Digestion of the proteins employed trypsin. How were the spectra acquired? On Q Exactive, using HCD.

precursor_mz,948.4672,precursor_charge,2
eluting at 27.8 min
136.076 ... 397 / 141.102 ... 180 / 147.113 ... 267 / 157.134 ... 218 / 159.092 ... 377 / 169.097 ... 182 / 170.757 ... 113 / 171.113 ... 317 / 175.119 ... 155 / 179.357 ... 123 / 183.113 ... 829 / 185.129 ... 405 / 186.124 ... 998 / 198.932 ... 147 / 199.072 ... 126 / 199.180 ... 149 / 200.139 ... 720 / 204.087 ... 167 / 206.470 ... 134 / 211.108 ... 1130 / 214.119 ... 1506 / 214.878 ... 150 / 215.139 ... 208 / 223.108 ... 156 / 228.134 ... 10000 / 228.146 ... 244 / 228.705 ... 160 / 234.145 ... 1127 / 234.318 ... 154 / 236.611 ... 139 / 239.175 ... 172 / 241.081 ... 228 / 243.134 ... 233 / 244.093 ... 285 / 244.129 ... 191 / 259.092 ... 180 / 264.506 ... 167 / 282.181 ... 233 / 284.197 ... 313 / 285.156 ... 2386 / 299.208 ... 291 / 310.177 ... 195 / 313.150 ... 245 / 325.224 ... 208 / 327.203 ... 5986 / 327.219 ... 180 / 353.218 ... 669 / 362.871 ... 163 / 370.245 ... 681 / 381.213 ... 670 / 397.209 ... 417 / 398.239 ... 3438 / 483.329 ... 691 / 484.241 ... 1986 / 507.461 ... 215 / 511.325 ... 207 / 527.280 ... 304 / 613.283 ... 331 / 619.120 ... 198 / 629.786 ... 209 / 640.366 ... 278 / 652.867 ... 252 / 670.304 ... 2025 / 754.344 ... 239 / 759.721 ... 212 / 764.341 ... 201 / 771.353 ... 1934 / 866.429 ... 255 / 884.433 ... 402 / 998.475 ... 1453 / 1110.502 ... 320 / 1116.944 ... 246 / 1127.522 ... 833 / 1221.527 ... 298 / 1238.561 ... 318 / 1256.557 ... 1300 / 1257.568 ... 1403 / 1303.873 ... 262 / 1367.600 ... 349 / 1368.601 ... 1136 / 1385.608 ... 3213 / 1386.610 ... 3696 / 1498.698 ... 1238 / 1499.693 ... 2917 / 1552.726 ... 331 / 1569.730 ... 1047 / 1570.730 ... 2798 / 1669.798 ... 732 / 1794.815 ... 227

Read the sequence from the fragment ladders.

Precursor at m/z 948.4672 and 2+, hence neutral mass 1894.920 Da.

y ions in order from the C-terminus, measured from water plus a proton (19.018):
y1 147.113: +128.095 = K
y2 234.145: +87.032 = S
y3 397.209: +163.064 = Y
y4 484.241: +87.032 = S
y5 613.283: +129.042 = E
y6 670.304: +57.021 = G
y7 771.353: +101.049 = T
y8 884.433: +113.080 = L/I
y9 998.475: +114.042 = N
y10 1127.522: +129.047 = E
y11 1256.557: +129.035 = E
y12 1385.608: +129.051 = E
y13 1498.698: +113.090 = L/I
y14 1569.730: +71.032 = A
Step from the final y ion to the whole peptide (MH+): 326.20 = an unread stretch

b series (read from the N-terminus; start 1.007, a proton):
b2 228.134: +227.127 = a gap that fits A + R, or L/I + N, or Q + V (order open)
b3 327.203: +99.069 = V
b4 398.239: +71.036 = A
b5 511.325: +113.086 = L/I
b6 640.366: +129.041 = E

Combined: {227.127}VALEEENLTGESYSK. These steps give only the mass of each gap. Any L could be I.

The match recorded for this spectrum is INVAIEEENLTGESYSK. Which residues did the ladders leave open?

227.127: IN, 227.127 by calculation
The peptide's calculated mass is 1894.916 Da.

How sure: 99%
Peak labels: 147.113 -> y1, 234.145 -> y2, 397.209 -> y3, 484.241 -> y4, 613.283 -> y5, 670.304 -> y6, 771.353 -> y7, 884.433 -> y8, 998.475 -> y9, 1127.522 -> y10, 1256.557 -> y11, 1385.608 -> y12, 1498.698 -> y13, 1569.730 -> y14, 228.134 -> b2, 327.203 -> b3, 398.239 -> b4, 511.325 -> b5, 640.366 -> b6, 866.429 -> y8-H2O, 1110.502 -> y10-NH3, 1238.561 -> y11-H2O, 1367.600 -> y12-H2O, 211.108 -> b2-NH3, 310.177 -> b3-NH3, 381.213 -> b4-NH3, 200.139 -> a2, 299.208 -> a3, 370.245 -> a4, 483.329 -> a5, 157.134 -> internal AI-CO, 171.113 -> internal VA, 185.129 -> internal AI, 186.124 -> internal NV-CO, 214.119 -> internal NV, 215.139 -> internal LT, 241.081 -> internal EE-H2O, 243.134 -> internal IE, 244.093 -> internal EN, 259.092 -> internal EE, 284.197 -> internal VAI, 285.156 -> internal NVA, 136.076 -> immonium Y, 1257.568 -> y11 iso1, 1386.610 -> y12 iso1